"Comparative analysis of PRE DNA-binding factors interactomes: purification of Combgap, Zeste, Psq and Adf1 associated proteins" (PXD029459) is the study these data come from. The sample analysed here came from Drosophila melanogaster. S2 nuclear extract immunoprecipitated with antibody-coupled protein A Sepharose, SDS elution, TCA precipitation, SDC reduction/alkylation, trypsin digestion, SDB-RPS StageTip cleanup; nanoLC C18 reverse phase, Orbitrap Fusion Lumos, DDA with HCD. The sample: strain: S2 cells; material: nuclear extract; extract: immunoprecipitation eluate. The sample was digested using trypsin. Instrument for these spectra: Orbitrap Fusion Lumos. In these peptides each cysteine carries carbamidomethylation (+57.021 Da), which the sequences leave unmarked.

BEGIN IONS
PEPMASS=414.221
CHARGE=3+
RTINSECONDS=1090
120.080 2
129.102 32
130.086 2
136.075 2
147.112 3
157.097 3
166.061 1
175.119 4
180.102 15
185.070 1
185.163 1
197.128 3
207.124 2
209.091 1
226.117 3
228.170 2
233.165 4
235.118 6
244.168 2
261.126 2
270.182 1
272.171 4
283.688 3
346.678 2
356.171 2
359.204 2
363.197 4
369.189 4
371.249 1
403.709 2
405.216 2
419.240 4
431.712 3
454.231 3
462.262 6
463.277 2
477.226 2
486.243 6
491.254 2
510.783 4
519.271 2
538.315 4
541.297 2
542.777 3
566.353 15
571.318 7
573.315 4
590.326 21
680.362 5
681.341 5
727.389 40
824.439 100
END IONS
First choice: GVIM[Oxidation]PHQVTSR, 0.99
Modifications: oxidation on M4
Chemical formula: C52H89N17O16S
Peak annotations:
a2: 129.102
b2: 157.097
y1: 175.119
internal-PH-CO: 207.124
internal-PH: 235.118
internal-IM[Oxidation]: 261.126
b3: 270.182
y3: 363.197
y7-H2O++: 403.709
y4: 462.262
y8-H2O++: 477.226
y8++: 486.243
y9-CH4SO++: 510.783
y9++: 542.777
y5: 590.326
y6: 727.389
y7: 824.439